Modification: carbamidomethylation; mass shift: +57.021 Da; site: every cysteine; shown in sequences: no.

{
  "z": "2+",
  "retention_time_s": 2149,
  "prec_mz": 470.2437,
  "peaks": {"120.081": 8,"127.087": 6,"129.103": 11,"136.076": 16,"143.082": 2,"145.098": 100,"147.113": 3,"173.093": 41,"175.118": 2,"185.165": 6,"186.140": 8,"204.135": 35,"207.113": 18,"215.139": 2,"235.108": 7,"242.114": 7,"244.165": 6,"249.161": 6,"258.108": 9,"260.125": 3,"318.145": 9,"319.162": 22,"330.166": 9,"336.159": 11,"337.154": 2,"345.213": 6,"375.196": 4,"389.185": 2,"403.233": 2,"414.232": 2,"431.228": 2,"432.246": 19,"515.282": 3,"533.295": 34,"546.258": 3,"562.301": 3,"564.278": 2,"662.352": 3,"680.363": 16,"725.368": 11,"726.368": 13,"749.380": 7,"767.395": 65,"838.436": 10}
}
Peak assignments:
120.081: F immonium
129.103: y1-H2O+
145.098: a2+
147.113: y1+
173.093: b2+
204.135: y2+
207.113: int SF-CO
215.139: int TL
235.108: int SF
242.114: b3-H2O+
260.125: b3+
318.145: int SFT-H2O
319.162: y3+
330.166: int TLD
336.159: int SFT
375.196: y7-H2O++
389.185: b4-H2O+
414.232: y4-H2O+
432.246: y4+
515.282: y5-H2O+
533.295: y5+
662.352: y6-H2O+
680.363: y6+
749.380: y7-H2O+
767.395: y7+
838.436: y8+
Peptide matches:
  TASFTLDGK, confident
PTMs: none; Formula: C41H66N10O15; Error: +2.1 ppm; Share of listed intensity explained: 81%; Residues whose order the peaks leave open: none

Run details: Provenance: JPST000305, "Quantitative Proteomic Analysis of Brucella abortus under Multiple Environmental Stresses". This sample is of Brucella abortus origin. Conditions of this sample: strain: 104-M; material: cells. Peptides were generated by digestion with trypsin. MS/MS acquired on Q Exactive.